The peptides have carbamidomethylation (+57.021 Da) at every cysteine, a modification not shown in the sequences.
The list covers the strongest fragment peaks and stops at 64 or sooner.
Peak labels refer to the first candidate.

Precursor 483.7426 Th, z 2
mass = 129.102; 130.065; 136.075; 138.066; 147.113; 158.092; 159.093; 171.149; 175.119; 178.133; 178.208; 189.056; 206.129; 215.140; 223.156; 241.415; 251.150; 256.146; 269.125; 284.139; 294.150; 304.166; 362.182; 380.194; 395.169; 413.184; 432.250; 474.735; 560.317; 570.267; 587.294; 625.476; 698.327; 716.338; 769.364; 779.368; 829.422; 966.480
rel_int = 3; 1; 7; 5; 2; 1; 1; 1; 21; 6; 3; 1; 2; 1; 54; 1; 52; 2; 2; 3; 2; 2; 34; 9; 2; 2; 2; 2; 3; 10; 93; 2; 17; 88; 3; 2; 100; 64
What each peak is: y1 +R (175.119), y4 +PWE (587.294), y4^2 (294.150), y5 +E (716.338), y6 +L (829.422), b2 +HL (251.150), b3 +E (380.194), y1-NH3 (158.092), y4-NH3 (570.267), y5-H2O (698.327), b3-H2O (362.182), a2 (223.156), prec-H2O^2 (474.735), prec (966.480), PW-CO internal (256.146), PW internal (284.139), EPW internal (413.184), immonium W (159.093)
Sequences that fit:
  HLEPWER - 99%
Calculated monoisotopic mass: 965.4719 Da
Share of listed intensity explained: 92%
Backbone bonds with an ion: 4 of 6
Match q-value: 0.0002
Precursor neutral mass: 965.471 Da
Residues whose order the peaks leave open: P4-E6

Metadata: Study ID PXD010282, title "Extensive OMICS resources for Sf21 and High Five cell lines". Species listed for the study: Spodoptera frugiperda and Trichoplusia ni. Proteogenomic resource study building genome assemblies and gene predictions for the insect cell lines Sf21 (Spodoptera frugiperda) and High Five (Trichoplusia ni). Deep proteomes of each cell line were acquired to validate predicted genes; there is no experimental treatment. Proteins were digested with trypsin. Processing: isotope clusters collapsed and converted to charge 1; other peaks left as measured.